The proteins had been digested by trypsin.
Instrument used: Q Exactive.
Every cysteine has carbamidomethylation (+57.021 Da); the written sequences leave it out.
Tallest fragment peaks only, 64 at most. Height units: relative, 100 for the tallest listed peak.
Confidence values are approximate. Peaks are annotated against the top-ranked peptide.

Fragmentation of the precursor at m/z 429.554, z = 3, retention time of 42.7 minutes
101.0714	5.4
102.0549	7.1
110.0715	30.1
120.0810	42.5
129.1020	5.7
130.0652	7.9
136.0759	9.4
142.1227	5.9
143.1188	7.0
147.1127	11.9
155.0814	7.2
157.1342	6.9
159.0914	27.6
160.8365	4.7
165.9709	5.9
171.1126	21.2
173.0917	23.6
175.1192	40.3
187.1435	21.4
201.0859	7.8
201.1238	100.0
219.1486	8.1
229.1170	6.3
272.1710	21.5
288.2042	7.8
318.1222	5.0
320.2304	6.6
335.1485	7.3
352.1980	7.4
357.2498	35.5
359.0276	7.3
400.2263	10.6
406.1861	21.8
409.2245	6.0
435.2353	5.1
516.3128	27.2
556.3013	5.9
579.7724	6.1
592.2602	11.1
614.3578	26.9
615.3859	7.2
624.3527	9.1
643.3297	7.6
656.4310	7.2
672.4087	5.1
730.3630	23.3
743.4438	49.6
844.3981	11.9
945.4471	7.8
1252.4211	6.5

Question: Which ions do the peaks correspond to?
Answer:
201.1238  a2
120.0810  imm F
175.1192  y1
110.0715  imm H
730.3630  y6
272.1710  y2
844.3981  y7
945.4471  y8
643.3297  y5
229.1170  b2
409.2245  y3
556.3013  y4

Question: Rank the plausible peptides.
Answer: DILTNSSFHPR
Certainty: 99%
Lower-ranked matches: -

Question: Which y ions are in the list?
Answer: y1, y2, y3, y4, y5, y6, y7 and y8.

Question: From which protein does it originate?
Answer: YwbE family protein (PV946_07315, A0A9Q3QL55), residues 35 to 45.